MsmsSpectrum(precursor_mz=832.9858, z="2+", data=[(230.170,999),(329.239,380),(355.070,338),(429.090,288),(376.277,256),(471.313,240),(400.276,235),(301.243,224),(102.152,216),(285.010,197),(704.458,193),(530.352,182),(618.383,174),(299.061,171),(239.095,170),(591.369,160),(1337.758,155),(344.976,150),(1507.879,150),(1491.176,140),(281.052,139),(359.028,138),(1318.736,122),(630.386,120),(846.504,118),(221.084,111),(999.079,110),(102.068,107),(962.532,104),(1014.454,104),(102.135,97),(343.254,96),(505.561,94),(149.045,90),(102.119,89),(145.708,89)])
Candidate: [TMT6plex]-VAAFLDDLSQK[TMT6plex]
Probability correct: 99%
Alternative assignments: nothing close
PTMs: a TMT 6/10/11-plex tag on the N-terminus and a TMT 6/10/11-plex tag on K11
Calculated mass: 1663.9551 Da
Precursor mass error: +1.2 ppm
Share of listed intensity explained: 46%
Bonds covered: 8 of 10
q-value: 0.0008
Identified fragments: 376.277 y1, 591.369 y3, 704.458 y4, 329.239 b1, 400.276 b2, 471.313 b3, 618.383 b4, 846.504 b6, 1318.736 y10-H2O, 301.243 a1, 230.170 tag ion

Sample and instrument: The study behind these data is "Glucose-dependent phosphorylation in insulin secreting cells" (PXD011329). Biological source: Rattus norvegicus. Sample conditions: strain: INS-1E; material: cell lysate; medium: Krebs-Ringer bicarbonate HEPES buffer; multiplexed conditions: high glucose 16.7 mM and low glucose 2.5 mM at 5, 30 and 60 min. Digestion: trypsin. Acquired on LTQ Orbitrap Elite.